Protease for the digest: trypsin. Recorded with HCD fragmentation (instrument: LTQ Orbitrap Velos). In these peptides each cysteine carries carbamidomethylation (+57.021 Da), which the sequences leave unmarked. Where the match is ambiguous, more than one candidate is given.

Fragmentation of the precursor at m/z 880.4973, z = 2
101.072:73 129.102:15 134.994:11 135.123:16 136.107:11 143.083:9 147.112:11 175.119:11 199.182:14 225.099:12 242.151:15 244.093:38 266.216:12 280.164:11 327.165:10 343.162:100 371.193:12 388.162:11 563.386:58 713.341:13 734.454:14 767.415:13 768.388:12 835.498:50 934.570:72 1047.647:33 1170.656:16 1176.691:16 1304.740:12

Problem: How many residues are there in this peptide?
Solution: Length: 16 residues.

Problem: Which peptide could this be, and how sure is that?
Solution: VDQIQEIVTGNPTVIK[Label:13C(6)]
Chance of being right: 99%

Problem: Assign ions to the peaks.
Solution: {"immonium Q": 101.072, "y1-H2O": 135.123, "y1-NH3": 136.107, "internal-QI": 242.151, "internal-DQ": 244.093, "y2": 266.216, "b3": 343.162, "internal-IQE": 371.193, "y5": 563.386, "b6": 713.341, "y7": 734.454, "y8": 835.498, "y9": 934.570, "y10": 1047.647, "y11": 1176.691, "y12": 1304.740}

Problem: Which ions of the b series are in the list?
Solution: b3 and b6.

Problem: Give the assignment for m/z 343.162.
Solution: mz=343.162; ion=b3; description=the first 3 residues (VDQ), charge 1+

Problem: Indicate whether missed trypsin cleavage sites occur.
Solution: Missed sites: 0.